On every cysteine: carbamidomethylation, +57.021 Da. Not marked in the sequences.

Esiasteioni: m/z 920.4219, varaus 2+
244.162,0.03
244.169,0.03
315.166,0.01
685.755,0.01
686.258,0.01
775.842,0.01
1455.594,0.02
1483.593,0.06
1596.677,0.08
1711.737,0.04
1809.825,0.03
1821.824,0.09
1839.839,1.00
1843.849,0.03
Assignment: unassigned

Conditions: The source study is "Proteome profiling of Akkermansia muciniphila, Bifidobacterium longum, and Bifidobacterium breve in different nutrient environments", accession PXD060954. The sample originates from Akkermansia muciniphila ATCC BAA-835. Recorded for this sample: strain: ATCC BAA-835; treatment: monoculture; medium: BHI base medium; material: cell pellet; time: 24 h. Proteins were cut into peptides with trypsin. The peptides were measured on timsTOF Pro.